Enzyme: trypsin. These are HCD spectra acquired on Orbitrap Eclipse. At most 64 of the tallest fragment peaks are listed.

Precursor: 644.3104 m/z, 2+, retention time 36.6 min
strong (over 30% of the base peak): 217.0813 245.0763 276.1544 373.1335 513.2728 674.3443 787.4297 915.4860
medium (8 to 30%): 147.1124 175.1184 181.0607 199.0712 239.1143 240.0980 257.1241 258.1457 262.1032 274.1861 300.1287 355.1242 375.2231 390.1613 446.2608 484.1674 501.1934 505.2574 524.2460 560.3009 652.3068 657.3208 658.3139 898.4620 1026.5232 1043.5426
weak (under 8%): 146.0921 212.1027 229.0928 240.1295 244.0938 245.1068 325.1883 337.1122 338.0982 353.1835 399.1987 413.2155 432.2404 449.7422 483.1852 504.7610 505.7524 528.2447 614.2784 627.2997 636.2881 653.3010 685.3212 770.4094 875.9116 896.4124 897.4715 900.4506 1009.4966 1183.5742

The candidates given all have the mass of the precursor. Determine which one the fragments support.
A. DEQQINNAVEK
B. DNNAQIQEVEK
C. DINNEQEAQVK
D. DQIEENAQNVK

A

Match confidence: secure, 99%
Peak identities:
y1 147.1124
y2 276.1544
y3 375.2231
y4 446.2608
y5 560.3009
y6 674.3443
y7 787.4297
y8 915.4860
y9 1043.5426
b2 245.0763
b3 373.1335
b4 501.1934
b5 614.2784
y2-H2O 258.1457
y6-NH3 657.3208
y7-NH3 770.4094
y8-H2O 897.4715
y8-NH3 898.4620
y9-NH3 1026.5232
y9-H2O(2+) 513.2728
b3-H2O 355.1242
b4-H2O 483.1852
b4-NH3 484.1674
a2 217.0813
int. NN 229.0928
int. QQ 257.1241
int. NNA 300.1287
int. NNAV 399.1987
int. INNA 413.2155